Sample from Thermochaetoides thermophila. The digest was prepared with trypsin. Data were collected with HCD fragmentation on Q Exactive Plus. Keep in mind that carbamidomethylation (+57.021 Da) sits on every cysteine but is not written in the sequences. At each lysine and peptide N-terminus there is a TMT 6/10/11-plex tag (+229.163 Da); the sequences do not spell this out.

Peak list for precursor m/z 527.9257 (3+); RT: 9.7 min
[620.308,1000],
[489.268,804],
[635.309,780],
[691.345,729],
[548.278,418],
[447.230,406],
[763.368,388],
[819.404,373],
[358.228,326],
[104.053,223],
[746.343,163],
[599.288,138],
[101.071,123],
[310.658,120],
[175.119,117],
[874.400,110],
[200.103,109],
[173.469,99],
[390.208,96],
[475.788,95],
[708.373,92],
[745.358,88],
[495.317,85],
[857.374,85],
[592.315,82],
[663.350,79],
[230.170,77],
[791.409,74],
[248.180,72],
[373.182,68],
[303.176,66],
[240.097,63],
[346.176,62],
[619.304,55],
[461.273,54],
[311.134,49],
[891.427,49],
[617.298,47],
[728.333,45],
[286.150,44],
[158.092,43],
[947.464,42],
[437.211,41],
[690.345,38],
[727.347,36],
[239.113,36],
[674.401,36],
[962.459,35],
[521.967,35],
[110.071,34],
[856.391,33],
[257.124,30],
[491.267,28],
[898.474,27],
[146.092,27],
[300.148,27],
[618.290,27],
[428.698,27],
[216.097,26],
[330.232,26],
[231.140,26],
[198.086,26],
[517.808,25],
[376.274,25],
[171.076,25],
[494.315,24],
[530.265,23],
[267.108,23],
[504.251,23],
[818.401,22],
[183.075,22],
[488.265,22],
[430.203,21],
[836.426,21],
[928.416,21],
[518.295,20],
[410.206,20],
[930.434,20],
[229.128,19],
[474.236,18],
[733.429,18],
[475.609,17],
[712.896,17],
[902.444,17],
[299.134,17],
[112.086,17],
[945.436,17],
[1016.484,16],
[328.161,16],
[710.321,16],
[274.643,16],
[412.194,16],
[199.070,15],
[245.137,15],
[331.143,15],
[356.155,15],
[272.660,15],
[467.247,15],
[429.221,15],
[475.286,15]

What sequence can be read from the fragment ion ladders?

The neutral mass calculated from the precursor m/z 527.9257 and charge 3+ is 1580.755 Da.

y series, C-terminal residue first, counted from water plus a proton (19.018):
y1 175.119: +156.101 = R
y(n) 303.176: +128.057 = a gap that could be Q, or A + G
y(n) 390.208: +87.032 = S
y(n) 447.230: +57.022 = G
y(n) 548.278: +101.048 = T
y(n) 635.309: +87.031 = S
y(n) 763.368: +128.059 = Q
y(n) 891.427: +128.059 = Q
y(n) 962.459: +71.032 = A
End of the y ladder to MH+: 619.30 = unidentified residues

Reading the b ions from the N-terminus, with a proton (1.007) as the start:
b1 358.228: +357.221 = Q with the terminal +229.16
b2 489.268: +131.040 = M
b3 620.308: +131.040 = M
b4 691.345: +71.037 = A
b5 819.404: +128.059 = Q
b6 947.464: +128.060 = Q

Combined: QMMAQQSTGS{128.057}R. These steps give only the mass of each gap.

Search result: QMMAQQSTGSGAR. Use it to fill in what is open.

128.057 = GA (calculated 128.059)
Peptide mass: 1580.760 Da (calculated).

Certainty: 0.99
Fragment assignments: immonium Q at 101.071 | immonium M at 104.053 | immonium R-NH3 at 112.086 | y1-NH3+ at 158.092 | y1+ at 175.119 | int(QS-H2O) at 198.086 | int(AQ) at 200.103 | int(QS) at 216.097 | y2-NH3+ at 229.128 | cleaved tag at 230.170 | int(QQ) at 257.124 | y6++ at 274.643 | y3-NH3+ at 286.150 | y3+ at 303.176 | int(AQQ) at 328.161 | a1+ at 330.232 | int(MAQ) at 331.143 | b1+ at 358.228 | y4-NH3+ at 373.182 | y4+ at 390.208 | y5-H2O+ at 429.221 | y5-NH3+ at 430.203 | y9-H2O++ at 437.211 | y5+ at 447.230 | a2+ at 461.273 | b2+ at 489.268 | y6-H2O+ at 530.265 | y6+ at 548.278 | a3+ at 592.315 | y7-H2O+ at 617.298 | b3+ at 620.308 | y7+ at 635.309 | a4+ at 663.350 | b4+ at 691.345 | y8-H2O+ at 745.358 | y8-NH3+ at 746.343 | y8+ at 763.368 | a5+ at 791.409 | b5+ at 819.404 | y9-NH3+ at 874.400 | y9+ at 891.427 | b6-NH3+ at 930.434 | y10-NH3+ at 945.436 | b6+ at 947.464 | y10+ at 962.459 | b7-H2O+ at 1016.484